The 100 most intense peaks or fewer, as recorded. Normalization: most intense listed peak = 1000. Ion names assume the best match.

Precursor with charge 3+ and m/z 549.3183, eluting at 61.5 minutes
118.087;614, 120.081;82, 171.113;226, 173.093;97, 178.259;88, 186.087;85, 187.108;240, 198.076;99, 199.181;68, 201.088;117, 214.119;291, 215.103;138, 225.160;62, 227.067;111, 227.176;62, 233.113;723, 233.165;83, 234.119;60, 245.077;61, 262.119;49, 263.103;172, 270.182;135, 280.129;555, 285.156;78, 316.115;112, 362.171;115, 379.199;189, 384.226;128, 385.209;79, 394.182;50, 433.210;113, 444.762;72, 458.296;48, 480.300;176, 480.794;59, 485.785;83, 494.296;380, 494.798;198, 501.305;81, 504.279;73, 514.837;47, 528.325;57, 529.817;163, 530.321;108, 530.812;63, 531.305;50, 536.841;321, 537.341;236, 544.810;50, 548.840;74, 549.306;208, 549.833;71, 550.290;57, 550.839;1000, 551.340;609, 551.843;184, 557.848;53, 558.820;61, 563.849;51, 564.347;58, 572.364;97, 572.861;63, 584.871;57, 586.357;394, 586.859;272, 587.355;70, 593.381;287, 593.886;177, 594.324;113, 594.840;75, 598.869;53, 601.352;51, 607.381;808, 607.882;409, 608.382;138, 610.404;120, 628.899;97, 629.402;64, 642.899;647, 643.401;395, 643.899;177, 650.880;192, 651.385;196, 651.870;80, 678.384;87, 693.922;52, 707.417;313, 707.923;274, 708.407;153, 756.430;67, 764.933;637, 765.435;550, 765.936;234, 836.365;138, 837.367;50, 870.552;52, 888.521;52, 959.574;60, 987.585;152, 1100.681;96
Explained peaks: y1 +V (118.087) | y2 +D (233.113) | b2 +AN (186.087) | b4 +AH (394.182) | b6 +RK (678.384) | b8 +PL (888.521) | b8++ (444.762) | b9 +V (987.585) | b9++ (494.296) | b11++ +II (607.381) | b12++ +A (642.899) | b13++ +E (707.417) | b14++ +D (764.933) | y2-H2O (215.103) | b9-NH3++ (485.785) | b11-NH3++ (598.869) | int AED (316.115) | y2 isotope (234.119) | b9++ isotope (494.798) | b11++ isotope (607.882) | b11++ 2nd isotope (608.382) | b12++ isotope (643.401) | b12++ 2nd isotope (643.899) | b13++ isotope (707.923) | b14++ isotope (765.435) | b14++ 2nd isotope (765.936)
Plausible peptides:
1. ANAHRKPLVIIAEDV (near certain, 99%)
Theoretical neutral mass: 1644.9311 Da
Matched intensity: 42%
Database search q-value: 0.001
Protein match: 60 kDa heat shock protein, mitochondrial (HSPD1, P10809)
Neutral mass: 1644.933 Da
Residues whose order the peaks leave open: A1-N2, A3-H4, R5-K6, P7-L8

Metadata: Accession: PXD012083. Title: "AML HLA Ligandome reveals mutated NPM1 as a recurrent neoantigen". Organism(s): Homo sapiens. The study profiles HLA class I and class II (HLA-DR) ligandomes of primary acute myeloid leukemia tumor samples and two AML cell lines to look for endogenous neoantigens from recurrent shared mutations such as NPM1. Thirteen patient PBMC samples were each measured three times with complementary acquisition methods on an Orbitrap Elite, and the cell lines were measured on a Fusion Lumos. The sample: clinical group: acute myeloid leukemia; extract: HLA-bound peptides (immunoprecipitation). Enzyme: none (no digestion step). Dissociation method: HCD.